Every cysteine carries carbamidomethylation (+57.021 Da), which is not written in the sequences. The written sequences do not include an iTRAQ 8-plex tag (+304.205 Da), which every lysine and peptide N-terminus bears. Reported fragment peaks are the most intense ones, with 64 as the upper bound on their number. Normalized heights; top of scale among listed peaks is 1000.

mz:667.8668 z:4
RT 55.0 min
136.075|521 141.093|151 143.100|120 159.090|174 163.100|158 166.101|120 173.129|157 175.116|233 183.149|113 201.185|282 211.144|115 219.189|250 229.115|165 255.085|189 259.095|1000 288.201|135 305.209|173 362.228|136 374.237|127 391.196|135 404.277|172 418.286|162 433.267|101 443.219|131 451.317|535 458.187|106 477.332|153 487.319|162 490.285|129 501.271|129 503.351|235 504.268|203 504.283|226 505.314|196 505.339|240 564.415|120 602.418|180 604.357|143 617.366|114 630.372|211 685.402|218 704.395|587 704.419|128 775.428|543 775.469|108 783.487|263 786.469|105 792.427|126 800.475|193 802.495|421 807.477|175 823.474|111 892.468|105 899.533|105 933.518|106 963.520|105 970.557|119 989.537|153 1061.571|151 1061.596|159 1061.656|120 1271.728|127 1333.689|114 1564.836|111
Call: SLPTVMQIYNLDDVASISELR [90%]
PTMs: only the fixed ones
Elemental formula: C110[13C]7H194N29[15N]O38S
Theoretical neutral mass: 2667.4096 Da
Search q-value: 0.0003
Protein: NADH dehydrogenase [ubiquinone] 1 alpha subcomplex subunit 6 (Ahy_B08g089978, A0A444XZB6)
Protein's organism: Arachis hypogaea
Neutral mass: 2667.438 Da
Ions assigned: 136.075: Imm-Y; 175.116: y1; 288.201: y2; 391.196: int. IYN; 458.187: int. NLDD; 477.332: a2; 487.319: b2-H2O; 504.283: y4; 617.366: y5; 704.395: y6; 775.428: y7; 802.495: b5; 989.537: y9; 1061.596: b7

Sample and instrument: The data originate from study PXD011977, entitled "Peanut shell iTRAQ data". Material from Arachis hypogaea was analysed. The sample: run type: fraction series; material: shell; extract: high-pH reversed-phase peptide fraction; itraq channels: mixed treatment conditions. Enzyme used for proteolysis: trypsin. The peptides were measured on TripleTOF 5600.